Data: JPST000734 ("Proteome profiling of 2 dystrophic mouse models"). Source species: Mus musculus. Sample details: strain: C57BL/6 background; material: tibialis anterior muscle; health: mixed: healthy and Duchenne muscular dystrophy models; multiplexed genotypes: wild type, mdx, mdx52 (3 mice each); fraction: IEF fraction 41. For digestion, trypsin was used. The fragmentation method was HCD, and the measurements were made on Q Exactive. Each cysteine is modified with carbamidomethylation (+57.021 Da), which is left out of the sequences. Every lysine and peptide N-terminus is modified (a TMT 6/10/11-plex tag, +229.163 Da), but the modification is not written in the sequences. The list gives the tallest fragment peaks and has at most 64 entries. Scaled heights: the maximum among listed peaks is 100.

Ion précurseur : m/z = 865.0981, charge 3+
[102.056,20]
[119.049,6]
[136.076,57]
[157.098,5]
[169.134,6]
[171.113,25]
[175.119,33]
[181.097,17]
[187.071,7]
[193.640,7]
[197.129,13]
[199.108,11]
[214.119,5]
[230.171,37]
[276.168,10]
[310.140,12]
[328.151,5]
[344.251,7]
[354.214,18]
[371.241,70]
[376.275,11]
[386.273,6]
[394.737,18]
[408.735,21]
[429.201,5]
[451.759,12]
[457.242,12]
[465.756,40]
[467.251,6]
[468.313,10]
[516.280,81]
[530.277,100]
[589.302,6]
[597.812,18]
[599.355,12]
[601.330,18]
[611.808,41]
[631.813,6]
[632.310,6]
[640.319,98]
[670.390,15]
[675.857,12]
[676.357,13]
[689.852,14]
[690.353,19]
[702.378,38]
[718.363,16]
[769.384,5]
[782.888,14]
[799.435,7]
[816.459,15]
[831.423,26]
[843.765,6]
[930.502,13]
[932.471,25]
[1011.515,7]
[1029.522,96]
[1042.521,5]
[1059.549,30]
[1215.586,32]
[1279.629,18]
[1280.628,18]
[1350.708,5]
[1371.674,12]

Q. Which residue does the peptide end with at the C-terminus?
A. Arginine (R).

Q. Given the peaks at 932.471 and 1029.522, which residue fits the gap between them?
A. The spacing of 97.051 matches proline (P), whose residue mass is 97.053.

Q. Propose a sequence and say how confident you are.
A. RVMAENEYGVGEPTETTEPVR (99%)

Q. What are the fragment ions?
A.
  175.119 y(1) +R
  371.241 y(3) +PV
  601.330 y(5) +TE
  702.378 y(6) +T
  831.423 y(7) +E
  932.471 y(8) +T
  1029.522 y(9) +P
  1215.586 y(11) +GE
  1371.674 y(13) +GV
  386.273 b(1) +R
  193.640 b(1)^2
  816.459 b(5)
  408.735 b(5)^2
  930.502 b(6) +N
  465.756 b(6)^2
  1059.549 b(7) +E
  530.277 b(7)^2
  611.808 b(8)^2 +Y
  1279.629 b(9) +G
  640.319 b(9)^2
  689.852 b(10)^2 +V
  718.363 b(11)^2 +G
  782.888 b(12)^2 +E
  354.214 y(3)-NH3
  1011.515 y(9)-H2O
  468.313 b(2)-NH3
  599.355 b(3)-NH3
  670.390 b(4)-NH3
  799.435 b(5)-NH3
  457.242 b(6)-NH3^2
  1042.521 b(7)-NH3
  631.813 b(9)-NH3^2
  157.098 internal GV
  169.134 internal PV-CO
  171.113 internal PT-CO
  181.097 internal PT-H2O
  187.071 internal GE
  197.129 internal PV
  199.108 internal PT
  214.119 internal GVG
  310.140 internal EPT-H2O
  328.151 internal EPT
  429.201 internal PTET
  102.056 immonium E
  136.076 immonium Y
  230.171 whole tag
  632.310 b(9)-NH3^2 isotope
  690.353 b(10)^2 isotope
  1280.628 b(9) isotope